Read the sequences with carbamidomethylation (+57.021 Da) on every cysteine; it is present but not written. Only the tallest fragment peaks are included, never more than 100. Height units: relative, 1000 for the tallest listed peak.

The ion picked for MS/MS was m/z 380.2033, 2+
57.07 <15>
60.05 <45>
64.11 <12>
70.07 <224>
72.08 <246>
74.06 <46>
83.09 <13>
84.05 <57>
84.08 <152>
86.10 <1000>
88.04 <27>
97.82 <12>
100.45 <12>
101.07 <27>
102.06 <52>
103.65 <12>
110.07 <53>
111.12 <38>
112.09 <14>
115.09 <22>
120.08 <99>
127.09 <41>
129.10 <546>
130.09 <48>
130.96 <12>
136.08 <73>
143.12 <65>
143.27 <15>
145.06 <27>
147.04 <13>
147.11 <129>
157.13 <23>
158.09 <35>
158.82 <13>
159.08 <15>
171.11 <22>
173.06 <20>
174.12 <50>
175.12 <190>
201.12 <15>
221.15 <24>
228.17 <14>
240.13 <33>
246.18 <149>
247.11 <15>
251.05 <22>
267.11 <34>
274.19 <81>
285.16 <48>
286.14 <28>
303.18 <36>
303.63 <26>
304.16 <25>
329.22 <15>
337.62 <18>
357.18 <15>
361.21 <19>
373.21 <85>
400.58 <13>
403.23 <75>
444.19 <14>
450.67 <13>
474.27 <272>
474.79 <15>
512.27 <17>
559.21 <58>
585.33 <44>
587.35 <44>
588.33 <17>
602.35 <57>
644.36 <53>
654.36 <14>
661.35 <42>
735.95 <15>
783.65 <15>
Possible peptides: {"DGLAVER": 0.60, "something unlisted": 0.40}
Precursor neutral mass: 758.392 Da
Assignments: 72.08: imm(V), 84.05: imm(E-18), 86.10: imm(L/I), 88.04: a1, 102.06: imm(E), 112.09: imm(R-17), 143.12: internal-GL-28, 145.06: a2, 158.09: y1-17, 171.11: internal-GL, 173.06: b2, 175.12: y1, 286.14: b3, 304.16: y2, 357.18: b4, 403.23: y3, 474.27: y4, 587.35: y5

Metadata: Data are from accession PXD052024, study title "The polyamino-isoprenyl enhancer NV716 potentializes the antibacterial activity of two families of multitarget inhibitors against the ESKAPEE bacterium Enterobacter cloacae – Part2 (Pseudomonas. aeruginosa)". Species of origin: Pseudomonas aeruginosa BWHPSA046. Conditions of this sample: strain: PAO1; material: total cell lysate; extract: streptavidin enrichment of desthiobiotin-clicked proteins. The digesting enzyme was trypsin. Instrument for these spectra: Q Exactive Plus. Charge deconvolution was applied to those fragments whose charge was readable.